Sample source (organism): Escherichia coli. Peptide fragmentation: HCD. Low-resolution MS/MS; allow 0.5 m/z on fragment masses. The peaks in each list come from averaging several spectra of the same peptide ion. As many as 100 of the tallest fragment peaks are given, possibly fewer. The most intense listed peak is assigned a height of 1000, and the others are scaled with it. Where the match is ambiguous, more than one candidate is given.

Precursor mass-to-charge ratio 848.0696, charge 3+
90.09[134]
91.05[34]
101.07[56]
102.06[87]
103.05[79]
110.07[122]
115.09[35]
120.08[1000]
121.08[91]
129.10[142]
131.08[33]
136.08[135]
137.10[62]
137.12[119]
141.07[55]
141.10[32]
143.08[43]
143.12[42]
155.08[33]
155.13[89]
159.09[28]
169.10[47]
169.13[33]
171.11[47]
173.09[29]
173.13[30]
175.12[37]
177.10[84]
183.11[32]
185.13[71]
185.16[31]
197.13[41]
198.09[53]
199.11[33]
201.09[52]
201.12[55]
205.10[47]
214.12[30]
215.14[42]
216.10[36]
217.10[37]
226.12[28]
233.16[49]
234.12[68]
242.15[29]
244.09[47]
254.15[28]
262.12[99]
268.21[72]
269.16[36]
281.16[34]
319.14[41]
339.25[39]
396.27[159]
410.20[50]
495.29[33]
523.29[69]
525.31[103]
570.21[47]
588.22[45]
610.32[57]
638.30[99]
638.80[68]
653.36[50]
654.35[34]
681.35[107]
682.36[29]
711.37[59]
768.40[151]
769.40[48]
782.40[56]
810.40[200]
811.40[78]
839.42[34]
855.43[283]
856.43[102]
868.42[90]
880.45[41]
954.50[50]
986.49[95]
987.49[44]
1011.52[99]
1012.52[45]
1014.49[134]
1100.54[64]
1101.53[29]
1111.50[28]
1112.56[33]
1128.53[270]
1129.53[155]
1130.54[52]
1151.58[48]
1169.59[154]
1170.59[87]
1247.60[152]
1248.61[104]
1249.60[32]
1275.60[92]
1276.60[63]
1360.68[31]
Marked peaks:
1275.60	y14
638.30	y14²⁺
810.40	y24³⁺
136.08	b2²⁺ +NR
254.15	b2-NH3
495.29	b4-H2O
653.36	b6-H2O
782.40	b7-H2O
986.49	b9-H2O or y11-H2O
120.08	imm(F)
1276.60	y14+i
First choice: NRELSAEGFN(+0.98)F(+0.98)IGTGVSGGEEGALK(+0.98)
Probability correct: 60%
Lower-ranked matches: NR(+0.98)ELSAEGFNF(+0.98)IGTGVSGGEEGALK(+0.98) (15%); N(+0.98)RELSAEGFNF(+0.98)IGTGVSGGEEGALK(+0.98) (10%)
Too few site-determining ions to place the modification firmly.
Source protein: 6-phosphogluconate dehydrogenase, decarboxylating (gnd, P00350) | Position in protein: 112-136 | Taxon: Escherichia coli